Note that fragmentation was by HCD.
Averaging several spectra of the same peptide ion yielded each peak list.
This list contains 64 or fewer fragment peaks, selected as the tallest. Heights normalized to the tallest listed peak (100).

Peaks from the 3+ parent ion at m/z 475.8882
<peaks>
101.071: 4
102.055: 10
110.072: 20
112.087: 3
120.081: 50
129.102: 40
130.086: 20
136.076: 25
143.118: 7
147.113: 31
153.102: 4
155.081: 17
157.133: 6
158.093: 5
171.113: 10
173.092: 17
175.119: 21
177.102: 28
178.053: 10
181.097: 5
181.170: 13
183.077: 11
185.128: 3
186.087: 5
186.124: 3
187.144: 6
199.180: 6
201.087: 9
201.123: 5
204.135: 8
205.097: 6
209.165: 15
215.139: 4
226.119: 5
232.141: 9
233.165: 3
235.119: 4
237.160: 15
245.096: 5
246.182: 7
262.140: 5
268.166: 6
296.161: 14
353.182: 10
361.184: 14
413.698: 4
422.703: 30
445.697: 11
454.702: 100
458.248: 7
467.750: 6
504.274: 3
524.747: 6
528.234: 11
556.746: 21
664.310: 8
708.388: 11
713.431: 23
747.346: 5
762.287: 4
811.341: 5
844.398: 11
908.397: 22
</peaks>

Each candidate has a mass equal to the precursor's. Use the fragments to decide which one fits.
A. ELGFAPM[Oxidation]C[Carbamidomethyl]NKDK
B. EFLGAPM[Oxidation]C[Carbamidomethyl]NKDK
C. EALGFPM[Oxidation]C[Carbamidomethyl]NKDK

EALGFPM[Oxidation]C[Carbamidomethyl]NKDK, labeled C. Matched b and y fragment ions: 7 for A, 7 for B and 10 for C.

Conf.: very high
Peaks accounted for:
mz,ion
102.055,a1
120.081,F immonium
129.102,y1-H2O
130.086,y1-NH3
143.118,internal LG-CO
147.113,y1
157.133,internal AL-CO
171.113,internal LG
173.092,a2
177.102,internal GF-CO
183.077,b2-H2O
185.128,internal AL
201.087,b2
205.097,internal GF
245.096,internal PM[Oxidation]
262.140,y2
296.161,b3-H2O
353.182,b4-H2O
422.703,y7-CH4SO^2
445.697,y7-H2O^2
454.702,y7^2
504.274,y4
524.747,y9-CH4SO^2
528.234,y8^2
556.746,y9^2
664.310,y5
747.346,y6-CH4SO
762.287,internal PM[Oxidation]C[Carbamidomethyl]NKD
811.341,y6
844.398,y7-CH4SO
908.397,y7